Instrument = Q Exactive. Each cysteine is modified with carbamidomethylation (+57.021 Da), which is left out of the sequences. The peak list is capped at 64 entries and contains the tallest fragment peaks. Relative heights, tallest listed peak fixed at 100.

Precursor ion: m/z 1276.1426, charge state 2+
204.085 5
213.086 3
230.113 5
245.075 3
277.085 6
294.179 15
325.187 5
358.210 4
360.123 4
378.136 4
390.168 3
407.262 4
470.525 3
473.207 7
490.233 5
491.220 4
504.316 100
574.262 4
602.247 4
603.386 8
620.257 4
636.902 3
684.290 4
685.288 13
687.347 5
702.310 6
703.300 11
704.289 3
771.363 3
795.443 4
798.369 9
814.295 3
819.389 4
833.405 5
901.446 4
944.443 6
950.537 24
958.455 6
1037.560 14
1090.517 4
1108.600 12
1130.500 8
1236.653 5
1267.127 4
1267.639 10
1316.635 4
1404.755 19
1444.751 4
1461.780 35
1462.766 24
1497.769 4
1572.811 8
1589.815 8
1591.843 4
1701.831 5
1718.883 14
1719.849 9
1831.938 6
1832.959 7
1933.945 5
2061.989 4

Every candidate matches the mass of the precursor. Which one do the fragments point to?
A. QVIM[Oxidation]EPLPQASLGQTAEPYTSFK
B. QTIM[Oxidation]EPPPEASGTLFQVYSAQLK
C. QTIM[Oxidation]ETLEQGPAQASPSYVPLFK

QTIM[Oxidation]ETLEQGPAQASPSYVPLFK, candidate C. Count of matched b and y ions: 1 for A, 3 for B and 18 for C.

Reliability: 0.99
Labelled peaks:
* 213.086 = b(2)-NH3+
* 230.113 = b(2)+
* 277.085 = internal M[Oxidation]E
* 294.179 = y(2)+
* 325.187 = b(3)-H2O+
* 358.210 = internal PLF
* 360.123 = internal M[Oxidation]ET-H2O
* 378.136 = internal M[Oxidation]ET
* 390.168 = internal IM[Oxidation]E
* 407.262 = y(3)+
* 473.207 = b(4)-NH3+
* 490.233 = b(4)+
* 491.220 = internal TIM[Oxidation]E
* 504.316 = y(4)+
* 602.247 = b(5)-NH3+
* 603.386 = y(5)+
* 702.310 = b(6)-H2O+
* 703.300 = b(6)-NH3+
* 833.405 = b(7)+
* 944.443 = b(8)-H2O+
* 950.537 = y(8)+
* 1037.560 = y(9)+
* 1090.517 = b(9)+
* 1108.600 = y(10)+
* 1130.500 = b(10)-NH3+
* 1236.653 = y(11)+
* 1267.127 = p-H2O++
* 1267.639 = p-NH3++
* 1404.755 = y(13)+
* 1444.751 = y(14)-NH3+
* 1461.780 = y(14)+
* 1462.766 = y(14)+ M+1
* 1572.811 = y(15)-NH3+
* 1589.815 = y(15)+
* 1701.831 = y(16)-NH3+
* 1718.883 = y(16)+
* 1831.938 = y(17)+
* 1832.959 = y(17)+ M+1
* 2061.989 = y(19)+